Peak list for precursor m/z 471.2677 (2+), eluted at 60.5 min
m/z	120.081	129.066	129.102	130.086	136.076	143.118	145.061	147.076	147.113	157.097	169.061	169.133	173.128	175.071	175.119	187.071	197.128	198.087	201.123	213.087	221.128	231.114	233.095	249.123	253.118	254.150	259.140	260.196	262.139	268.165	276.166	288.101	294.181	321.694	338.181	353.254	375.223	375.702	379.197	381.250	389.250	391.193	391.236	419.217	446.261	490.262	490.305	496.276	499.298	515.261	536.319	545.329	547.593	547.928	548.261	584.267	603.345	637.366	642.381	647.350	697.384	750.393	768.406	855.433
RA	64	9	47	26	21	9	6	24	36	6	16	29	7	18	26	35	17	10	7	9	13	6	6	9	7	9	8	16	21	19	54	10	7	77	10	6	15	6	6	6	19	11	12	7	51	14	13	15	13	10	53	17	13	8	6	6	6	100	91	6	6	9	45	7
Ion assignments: 147.113 (y1) | 262.139 (y2) | 375.223 (y3) | 446.261 (y4) | 545.329 (y5) | 642.381 (y6) | 321.694 (y6(2+)) | 187.071 (b2) | 496.276 (b5) | 129.102 (y1-H2O) | 130.086 (y1-NH3) | 169.061 (b2-H2O) | 379.197 (b4-H2O) | 268.165 (internal GLP) | 381.250 (internal LPVA)
Proposed peptides:
* EGLPVALDK, 0.99
Formula: C42H72N10O14 | Mass error: -2.2 ppm | Share of listed intensity explained: 38% | Cleavages seen: 7 of 8 | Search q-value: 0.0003 | From protein: RNA transcription, translation and transport factor protein (RTRAF, Q9Y224) | Species: Homo sapiens

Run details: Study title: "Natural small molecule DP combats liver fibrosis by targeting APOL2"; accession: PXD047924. Species: Homo sapiens. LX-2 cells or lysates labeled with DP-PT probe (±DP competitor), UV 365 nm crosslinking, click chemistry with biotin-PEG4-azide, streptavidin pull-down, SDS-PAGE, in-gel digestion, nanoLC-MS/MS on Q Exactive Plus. Sample details: strain: LX-2; material: hepatic stellate cell lysate (in vitro labeling); comparison: 10 µM DP-PT probe versus 10 µM DP-PT probe plus 50 µM DP. Enzyme: trypsin. Precursor fragmentation: HCD.